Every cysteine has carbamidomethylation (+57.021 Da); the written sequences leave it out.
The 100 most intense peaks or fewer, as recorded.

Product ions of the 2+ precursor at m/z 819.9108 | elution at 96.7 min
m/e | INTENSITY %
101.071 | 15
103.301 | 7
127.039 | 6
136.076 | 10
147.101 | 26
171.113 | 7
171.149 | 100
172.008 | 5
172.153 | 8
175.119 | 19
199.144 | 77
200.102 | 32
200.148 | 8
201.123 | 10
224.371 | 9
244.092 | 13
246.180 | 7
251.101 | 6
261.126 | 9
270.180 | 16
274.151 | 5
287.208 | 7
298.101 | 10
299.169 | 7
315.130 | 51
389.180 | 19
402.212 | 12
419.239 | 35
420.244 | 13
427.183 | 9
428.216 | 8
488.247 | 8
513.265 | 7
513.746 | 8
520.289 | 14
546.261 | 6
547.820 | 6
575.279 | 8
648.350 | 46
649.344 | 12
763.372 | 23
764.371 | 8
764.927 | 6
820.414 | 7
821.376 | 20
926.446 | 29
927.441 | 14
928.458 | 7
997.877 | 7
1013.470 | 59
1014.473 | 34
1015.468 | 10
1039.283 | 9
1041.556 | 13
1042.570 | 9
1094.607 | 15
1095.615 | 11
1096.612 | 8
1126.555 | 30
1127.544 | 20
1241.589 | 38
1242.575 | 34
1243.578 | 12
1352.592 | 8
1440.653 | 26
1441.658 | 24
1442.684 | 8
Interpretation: VVAQDLSYDQTPFR (high)
Share of listed intensity explained: 70%; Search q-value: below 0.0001; Protein match: protein-serine/threonine phosphatase (CHLRE_10g443550v5, A0A2K3DAN5); Protein's organism: Chlamydomonas reinhardtii; Order taken from the database: P12-F13
Peak identities: 101.071 -> imm Q | 136.076 -> imm Y | 171.113 -> internal-VA | 171.149 -> a2 | 172.153 -> a2 13C | 175.119 -> y1 | 199.144 -> b2 | 200.102 -> internal-AQ | 200.148 -> b2 13C | 201.123 -> internal-LS | 244.092 -> internal-QD | 251.101 -> internal-SY | 270.180 -> b3 | 299.169 -> internal-VAQ | 315.130 -> internal-AQD | 402.212 -> y3-NH3 | 419.239 -> y3 | 420.244 -> y3 13C | 428.216 -> internal-AQDL | 513.265 -> b5 | 520.289 -> y4 | 648.350 -> y5 | 763.372 -> y6 | 764.371 -> y6 13C | 926.446 -> y7 | 927.441 -> y7 13C | 1013.470 -> y8 | 1014.473 -> y8 13C | 1015.468 -> y8 13C2 | 1126.555 -> y9 | 1241.589 -> y10 | 1352.592 -> y11-NH3 | 1440.653 -> y12 | 1441.658 -> y12 13C

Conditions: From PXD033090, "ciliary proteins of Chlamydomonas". Material from Chlamydomonas reinhardtii was analysed. Conditions of this sample: strain: 21gr (CC-1690, mt+); genotype: wild type; material: cilia. The enzyme used for digestion was trypsin. Tandem mass spectra were obtained on Q Exactive HF by means of HCD fragmentation.